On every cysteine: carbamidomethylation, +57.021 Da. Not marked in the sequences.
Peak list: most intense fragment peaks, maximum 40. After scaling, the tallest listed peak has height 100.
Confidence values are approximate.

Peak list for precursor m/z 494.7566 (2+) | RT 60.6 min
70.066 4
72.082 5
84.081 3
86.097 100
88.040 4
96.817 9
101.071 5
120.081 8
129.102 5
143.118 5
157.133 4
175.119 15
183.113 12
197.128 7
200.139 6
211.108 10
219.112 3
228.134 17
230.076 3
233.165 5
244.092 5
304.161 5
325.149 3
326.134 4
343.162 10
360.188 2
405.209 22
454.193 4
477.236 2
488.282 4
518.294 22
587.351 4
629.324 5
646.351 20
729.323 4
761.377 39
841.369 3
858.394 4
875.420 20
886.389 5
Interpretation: LNDQLTER 0.99
Calculated monoisotopic mass: 987.4985 Da
Share of listed intensity explained: 78%
Bond coverage: 7 of 7
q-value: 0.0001
Order taken from the database: none
Fragment annotation:
  86.097 imm L/I
  761.377 y6
  518.294 y4
  405.209 y3
  875.420 y7
  646.351 y5
  228.134 b2
  175.119 y1
  211.108 b2-NH3
  343.162 b3
  200.139 a2
  101.071 imm Q
  304.161 y2
  629.324 y5-NH3
  244.092 int. DQ
  454.193 b4-NH3
  88.040 imm D
  858.394 y7-NH3
  326.134 b3-NH3
  325.149 b3-H2O
  230.076 int. ND

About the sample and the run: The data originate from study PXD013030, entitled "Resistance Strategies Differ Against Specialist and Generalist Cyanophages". The sample: organism: Synechococcus; treatment: uninfected. Proteolysis was carried out with trypsin. Data were collected with HCD fragmentation on Q Exactive.